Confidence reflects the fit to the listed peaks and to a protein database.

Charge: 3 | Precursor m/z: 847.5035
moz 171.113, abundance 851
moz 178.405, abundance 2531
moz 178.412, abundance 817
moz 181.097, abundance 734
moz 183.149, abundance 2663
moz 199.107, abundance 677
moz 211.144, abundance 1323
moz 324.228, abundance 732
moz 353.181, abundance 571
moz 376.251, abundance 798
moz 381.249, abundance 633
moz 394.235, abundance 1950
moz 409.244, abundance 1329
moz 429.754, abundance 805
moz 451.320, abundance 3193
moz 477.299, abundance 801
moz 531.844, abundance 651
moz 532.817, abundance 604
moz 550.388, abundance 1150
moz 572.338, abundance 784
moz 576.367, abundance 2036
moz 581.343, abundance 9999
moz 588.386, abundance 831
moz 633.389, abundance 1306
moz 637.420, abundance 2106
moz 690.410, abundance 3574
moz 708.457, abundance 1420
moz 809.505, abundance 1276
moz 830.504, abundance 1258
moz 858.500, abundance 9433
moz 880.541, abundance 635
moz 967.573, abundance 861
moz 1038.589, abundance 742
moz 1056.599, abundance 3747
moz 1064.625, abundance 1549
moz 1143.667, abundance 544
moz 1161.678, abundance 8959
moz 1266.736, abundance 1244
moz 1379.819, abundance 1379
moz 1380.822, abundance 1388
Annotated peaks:
y1 +K(+304.21) 451.320
b4^2 531.844
b5^2 +L 588.386
b10^2 880.541
Hits:
  (+304.21)-K(+304.21)VPELPLM(+15.99)NLENSK(+304.21), 0.90
Molecular formula: C95[13C]21H197N21[15N]6O32S | Mass error: +0.8 ppm | Bonds covered: 4 of 13 | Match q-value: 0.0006 | Species: Homo sapiens | Residues whose order the peaks leave open: K1-E4, P6-L10, E11-S13

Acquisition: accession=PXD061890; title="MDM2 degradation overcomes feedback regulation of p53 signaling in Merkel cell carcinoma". The sample analysed here came from Homo sapiens. Peptides were generated by digestion with trypsin. Spectra were acquired by HCD fragmentation; the instrument was Orbitrap Fusion Lumos.